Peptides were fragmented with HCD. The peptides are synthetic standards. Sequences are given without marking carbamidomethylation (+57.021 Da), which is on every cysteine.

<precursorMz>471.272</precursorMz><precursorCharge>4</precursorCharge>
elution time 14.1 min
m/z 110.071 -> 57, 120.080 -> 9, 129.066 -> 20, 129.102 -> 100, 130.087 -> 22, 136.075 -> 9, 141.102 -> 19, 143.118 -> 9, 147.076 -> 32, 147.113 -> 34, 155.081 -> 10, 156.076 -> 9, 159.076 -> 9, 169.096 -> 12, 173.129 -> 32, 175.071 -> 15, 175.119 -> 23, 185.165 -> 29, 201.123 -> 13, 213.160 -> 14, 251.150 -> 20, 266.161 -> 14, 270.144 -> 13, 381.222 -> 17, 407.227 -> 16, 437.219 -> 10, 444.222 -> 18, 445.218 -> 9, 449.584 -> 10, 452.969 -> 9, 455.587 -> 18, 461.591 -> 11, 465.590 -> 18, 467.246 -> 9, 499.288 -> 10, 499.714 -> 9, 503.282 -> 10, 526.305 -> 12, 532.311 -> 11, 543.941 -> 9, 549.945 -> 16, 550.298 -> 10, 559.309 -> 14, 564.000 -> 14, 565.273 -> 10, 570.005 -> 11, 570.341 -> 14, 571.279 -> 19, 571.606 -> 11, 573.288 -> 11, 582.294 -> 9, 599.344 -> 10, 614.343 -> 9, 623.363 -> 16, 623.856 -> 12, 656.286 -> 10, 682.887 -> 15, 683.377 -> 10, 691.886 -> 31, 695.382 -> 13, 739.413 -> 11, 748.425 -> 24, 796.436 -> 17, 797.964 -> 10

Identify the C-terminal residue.
K, that is, lysine.

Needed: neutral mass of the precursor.
First m/z − 1.00728, then × 4: 1881.059 Da.

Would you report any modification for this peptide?
No, there is none to report.

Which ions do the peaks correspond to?
147.113 (y1 +K), 381.222 (y3 +PH), 695.382 (y6 +GEK), 796.436 (y7 +T), 467.246 (y8++ +H), 559.309 (y10++ +AI), 623.363 (y11++ +K), 691.886 (y12++ +H), 461.591 (y12+++), 748.425 (y13++ +I), 499.288 (y13+++), 797.964 (y14++ +V), 532.311 (y14+++), 570.005 (y15+++ +L), 175.071 (b2 +SS), 129.102 (y1-H2O), 130.087 (y1-NH3), 266.161 (y2-H2O), 550.298 (y10-H2O++), 682.887 (y12-H2O++), 683.377 (y12-NH3++), 739.413 (y13-H2O++), 270.144 (b3-H2O), 614.343 (b12-NH3++), 147.076 (a2), 110.071 (immonium H), 570.341 (y15+++ isotope)

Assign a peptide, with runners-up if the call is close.
SSLVIHKAIHTGEKPHK (very high)

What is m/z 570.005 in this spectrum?
At m/z 570.005: y15+++, corresponding to the last 15 residues (LVIHKAIHTGEKPHK), charge 3+.

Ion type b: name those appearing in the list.
b2.